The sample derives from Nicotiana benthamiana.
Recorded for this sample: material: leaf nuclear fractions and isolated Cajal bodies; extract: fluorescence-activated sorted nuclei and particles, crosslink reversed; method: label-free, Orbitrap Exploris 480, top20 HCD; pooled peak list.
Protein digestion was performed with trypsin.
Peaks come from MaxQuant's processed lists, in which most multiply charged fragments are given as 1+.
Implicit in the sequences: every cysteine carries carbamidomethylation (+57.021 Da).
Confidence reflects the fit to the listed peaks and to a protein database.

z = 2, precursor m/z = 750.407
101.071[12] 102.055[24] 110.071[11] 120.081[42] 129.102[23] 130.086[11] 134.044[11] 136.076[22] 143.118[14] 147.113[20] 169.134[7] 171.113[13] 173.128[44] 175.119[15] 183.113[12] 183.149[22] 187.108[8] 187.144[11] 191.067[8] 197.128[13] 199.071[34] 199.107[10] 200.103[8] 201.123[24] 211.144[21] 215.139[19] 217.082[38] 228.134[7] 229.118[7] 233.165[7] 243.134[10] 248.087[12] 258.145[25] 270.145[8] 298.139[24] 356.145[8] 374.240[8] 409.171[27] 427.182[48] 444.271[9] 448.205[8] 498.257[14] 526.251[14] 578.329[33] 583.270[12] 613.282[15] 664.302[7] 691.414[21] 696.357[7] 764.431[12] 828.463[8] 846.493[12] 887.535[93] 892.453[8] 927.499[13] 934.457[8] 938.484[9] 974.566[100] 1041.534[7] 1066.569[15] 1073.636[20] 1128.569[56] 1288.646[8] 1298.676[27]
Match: [Gln->pyro-Glu]-QVSEVSPVLGFQVK
Chance of being right: 0.99
PTMs: cyclisation to pyroglutamate on the N-terminus
Elemental formula: C69H110N16O21
Calculated monoisotopic mass: 1498.8031 Da
Bonds covered: 8 of 13
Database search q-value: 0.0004
Precursor neutral mass: 1498.799 Da
Explained peaks:
  101.07 Imm-Q
  102.06 Imm-E
  120.08 Imm-F
  129.10 y1-H2O
  130.09 y1-NH3
  143.12 int(LG-CO)
  147.11 y1
  169.13 int(PV-CO)
  171.11 int(LG)
  183.11 a2
  187.11 int(VS)
  197.13 int(PV)
  199.07 int(SE-H2O)
  201.12 int(EV-CO)
  217.08 int(SE)
  228.13 int(QV)
  229.12 int(EV)
  270.15 a3
  298.14 b3
  374.24 y3
  409.17 b4-H2O
  427.18 b4
  444.27 y8++
  498.26 a5
  526.25 b5
  578.33 y5
  613.28 b6
  691.41 y6
  887.54 y8
  974.57 y9
  1073.64 y10